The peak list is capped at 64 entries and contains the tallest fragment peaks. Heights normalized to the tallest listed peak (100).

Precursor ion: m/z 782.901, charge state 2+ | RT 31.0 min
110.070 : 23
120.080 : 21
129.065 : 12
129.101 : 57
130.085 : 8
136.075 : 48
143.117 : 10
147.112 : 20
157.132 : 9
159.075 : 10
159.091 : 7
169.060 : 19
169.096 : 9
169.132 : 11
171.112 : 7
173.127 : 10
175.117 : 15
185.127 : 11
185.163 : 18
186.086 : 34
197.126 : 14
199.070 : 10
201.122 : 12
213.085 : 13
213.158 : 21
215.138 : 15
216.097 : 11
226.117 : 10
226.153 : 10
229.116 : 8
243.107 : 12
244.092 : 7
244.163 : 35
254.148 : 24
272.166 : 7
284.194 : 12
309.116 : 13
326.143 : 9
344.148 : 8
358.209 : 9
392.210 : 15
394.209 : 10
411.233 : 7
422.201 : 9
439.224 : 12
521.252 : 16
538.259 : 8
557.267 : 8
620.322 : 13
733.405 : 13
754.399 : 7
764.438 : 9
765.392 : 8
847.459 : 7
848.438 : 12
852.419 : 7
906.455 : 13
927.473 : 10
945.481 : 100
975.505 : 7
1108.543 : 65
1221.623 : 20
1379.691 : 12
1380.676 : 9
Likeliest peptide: GQGTIYPDIVESGTK
Confidence in the match: 99%
Mods: none
Matched intensity: 60%
Cleavages seen: 11 of 14
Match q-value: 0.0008
Peptide ends: one end was not made by the enzyme
Fragment ions:
110.070 : 23 (?)
120.080 : 21 (?)
129.065 : 12 (?)
129.101 : 57 (y1-H2O)
130.085 : 8 (y1-NH3)
136.075 : 48 (imm(Y))
143.117 : 10 (?)
147.112 : 20 (y1)
157.132 : 9 (?)
159.075 : 10 (internal GT)
159.091 : 7 (?)
169.060 : 19 (b2-NH3)
169.096 : 9 (?)
169.132 : 11 (?)
171.112 : 7 (?)
173.127 : 10 (?)
175.117 : 15 (?)
185.127 : 11 (?)
185.163 : 18 (internal IV-CO)
186.086 : 34 (b2)
197.126 : 14 (internal TI-H2O)
199.070 : 10 (?)
201.122 : 12 (internal DI-CO)
213.085 : 13 (internal PD)
213.158 : 21 (internal IV)
215.138 : 15 (internal TI)
216.097 : 11 (?)
226.117 : 10 (?)
226.153 : 10 (?)
229.116 : 8 (internal DI)
243.107 : 12 (b3)
244.092 : 7 (?)
244.163 : 35 (?)
254.148 : 24 (?)
272.166 : 7 (?)
284.194 : 12 (?)
309.116 : 13 (?)
326.143 : 9 (b4-H2O)
344.148 : 8 (b4)
358.209 : 9 (?)
392.210 : 15 (y4)
394.209 : 10 (?)
411.233 : 7 (?)
422.201 : 9 (?)
439.224 : 12 (b5-H2O)
521.252 : 16 (y5)
538.259 : 8 (?)
557.267 : 8 (?)
620.322 : 13 (y6)
733.405 : 13 (y7)
754.399 : 7 (?)
764.438 : 9 (?)
765.392 : 8 (?)
847.459 : 7 (?)
848.438 : 12 (y8)
852.419 : 7 (?)
906.455 : 13 (?)
927.473 : 10 (y9-H2O)
945.481 : 100 (y9)
975.505 : 7 (?)
1108.543 : 65 (y10)
1221.623 : 20 (y11)
1379.691 : 12 (y13)
1380.676 : 9 (?)

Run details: Conditions of this sample: organism: human gut metagenome; material: feces (ex vivo cultured gut microbiota). Digest: trypsin. How were the spectra acquired? On Orbitrap Exploris 480, using HCD.